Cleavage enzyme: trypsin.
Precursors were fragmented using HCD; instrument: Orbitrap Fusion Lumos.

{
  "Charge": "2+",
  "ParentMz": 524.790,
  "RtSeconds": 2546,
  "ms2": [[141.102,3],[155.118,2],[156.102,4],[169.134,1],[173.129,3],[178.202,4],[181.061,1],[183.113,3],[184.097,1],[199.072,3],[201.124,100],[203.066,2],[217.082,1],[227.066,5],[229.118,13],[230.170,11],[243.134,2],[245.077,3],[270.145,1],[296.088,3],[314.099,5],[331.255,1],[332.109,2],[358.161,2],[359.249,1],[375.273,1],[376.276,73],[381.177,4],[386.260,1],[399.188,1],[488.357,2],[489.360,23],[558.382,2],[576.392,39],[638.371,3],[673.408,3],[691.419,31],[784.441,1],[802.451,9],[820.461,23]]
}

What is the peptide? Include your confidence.
1. DIEDSIK[+229.1629], 98%

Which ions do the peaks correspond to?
{"201.124": "a2+", "376.276": "y1+", "576.392": "y3+", "691.419": "y4+", "820.461": "y5+", "489.360": "y2+", "229.118": "b2+", "230.170": "tag ion", "802.451": "y5-H2O+", "314.099": "internal EDS-H2O", "227.066": "internal ED-H2O", "673.408": "y4-H2O+", "245.077": "internal ED", "358.161": "b3+", "332.109": "internal EDS", "558.382": "y3-H2O+", "243.134": "internal IE", "203.066": "internal DS", "217.082": "internal ED-CO", "359.249": "y1-NH3+"}